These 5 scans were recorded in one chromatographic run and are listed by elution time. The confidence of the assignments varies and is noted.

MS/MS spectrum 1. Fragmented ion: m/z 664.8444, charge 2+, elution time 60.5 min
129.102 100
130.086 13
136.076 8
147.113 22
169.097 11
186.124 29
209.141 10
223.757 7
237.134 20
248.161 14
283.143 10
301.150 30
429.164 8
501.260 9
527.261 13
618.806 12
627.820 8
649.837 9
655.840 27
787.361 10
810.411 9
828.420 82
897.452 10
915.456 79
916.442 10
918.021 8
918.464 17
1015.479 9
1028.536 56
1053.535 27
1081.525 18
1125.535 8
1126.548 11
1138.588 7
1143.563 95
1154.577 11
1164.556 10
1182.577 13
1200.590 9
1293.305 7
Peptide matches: {"KGDKFVAC[+57.0215]FTR": 0.50, "DGKLYLTDEFK": 0.10}
Another sequence also explains some of the peaks.
Interpreted peaks under the best match: 1028.536: y8, 1143.563: y9, 1200.590: y10, 186.124: b2, 301.150: b3, 1053.535: b9, 527.261: b9^2, 1154.577: b10, 1125.535: y9-18, 1126.548: y9-17, 1182.577: y10-18, 169.097: b2-17, 283.143: b3-18, 655.840: p-18^2

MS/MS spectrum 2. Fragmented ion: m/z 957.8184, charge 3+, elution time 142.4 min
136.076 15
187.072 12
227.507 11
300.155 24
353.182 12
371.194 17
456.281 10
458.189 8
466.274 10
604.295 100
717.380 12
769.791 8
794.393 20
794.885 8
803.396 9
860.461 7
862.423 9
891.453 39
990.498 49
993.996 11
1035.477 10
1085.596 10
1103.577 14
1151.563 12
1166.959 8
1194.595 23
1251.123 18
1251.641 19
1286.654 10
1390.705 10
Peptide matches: {"EGLALSSNISRDFQSYIVSSLPGSTDK": 0.90}
Interpreted peaks: 604.295: y6, 717.380: y7, 891.453: y9, 990.498: y10, 1103.577: y11, 993.996: y18^2, 1194.595: y22^2, 1251.123: y23^2, 1286.654: y24^2, 187.072: b2, 300.155: b3, 371.194: b4, 1390.705: b13, 803.396: b15^2, 1085.596: y11-18, 353.182: b4-18, 466.274: b5-18, 794.393: b15-18^2, 794.885: b15-17^2, 458.189: int. PGSTD, 136.076: immonium Y

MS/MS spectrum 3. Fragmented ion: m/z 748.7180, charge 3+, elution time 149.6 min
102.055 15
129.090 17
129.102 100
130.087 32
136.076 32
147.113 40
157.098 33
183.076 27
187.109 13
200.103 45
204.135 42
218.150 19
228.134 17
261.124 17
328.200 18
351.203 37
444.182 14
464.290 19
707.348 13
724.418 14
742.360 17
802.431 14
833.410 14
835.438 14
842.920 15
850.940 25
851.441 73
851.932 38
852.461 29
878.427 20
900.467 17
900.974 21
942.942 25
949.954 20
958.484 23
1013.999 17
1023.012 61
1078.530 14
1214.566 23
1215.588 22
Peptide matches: {"SVAGAGVISMYDQLQM[+15.9949]ILFGK": 0.90}
Interpreted peaks: 147.113: y1, 204.135: y2, 351.203: y3, 464.290: y4, 724.418: y6, 852.461: y7, 851.932: y14^2, 187.109: b2, 129.102: y1-18, 130.087: y1-17, 835.438: y7-17, 842.920: y14-18^2, 200.103: int. AGA, 228.134: int. VAG, 136.076: immonium Y

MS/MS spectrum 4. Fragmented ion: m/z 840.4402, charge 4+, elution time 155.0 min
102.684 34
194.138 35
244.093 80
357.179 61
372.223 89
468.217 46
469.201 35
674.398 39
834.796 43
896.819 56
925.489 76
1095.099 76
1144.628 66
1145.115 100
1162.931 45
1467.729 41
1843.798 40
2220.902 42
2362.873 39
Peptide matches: {"ENLEVSGENVVEADLKRFVDESLLSTLPAGK": 0.60}
Interpreted peaks: 372.223: y4, 1095.099: y20^2, 1144.628: y21^2, 925.489: y26^3, 244.093: b2, 357.179: b3, 468.217: b4-18, 469.201: b4-17

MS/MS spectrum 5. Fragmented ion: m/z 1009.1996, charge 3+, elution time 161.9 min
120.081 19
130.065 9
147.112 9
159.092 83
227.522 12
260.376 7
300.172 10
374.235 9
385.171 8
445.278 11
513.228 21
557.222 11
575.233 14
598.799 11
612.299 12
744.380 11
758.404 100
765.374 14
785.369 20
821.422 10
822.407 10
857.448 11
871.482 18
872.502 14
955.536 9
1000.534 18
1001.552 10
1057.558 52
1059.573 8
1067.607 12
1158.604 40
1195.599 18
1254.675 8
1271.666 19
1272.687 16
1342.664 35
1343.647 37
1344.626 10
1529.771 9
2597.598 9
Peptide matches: {"AEGSTEPLPEALFWLLLTGEIPTDAQVK": 0.90}
Interpreted peaks: 147.112: y1, 374.235: y3, 445.278: y4, 758.404: y7, 871.482: y8, 1000.534: y9, 1057.558: y10, 1158.604: y11, 1271.666: y12, 575.233: b6, 785.369: b8, 1195.599: b12, 1342.664: b13, 1254.675: y12-17, 557.222: b6-18, 300.172: int. WL, 385.171: int. PTDA, 513.228: int. PTDAQ, 612.299: int. PTDAQV, 120.081: immonium F, 159.092: immonium W

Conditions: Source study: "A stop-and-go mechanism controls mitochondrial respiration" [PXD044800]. The sample comes from Saccharomyces cerevisiae. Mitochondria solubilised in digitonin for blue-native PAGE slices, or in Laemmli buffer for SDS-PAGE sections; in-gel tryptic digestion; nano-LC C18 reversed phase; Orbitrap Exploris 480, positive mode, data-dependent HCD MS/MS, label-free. Experimental condition: material: mitochondria. The protein sample was treated with trypsin for digestion. MS/MS acquired on Orbitrap Exploris 480.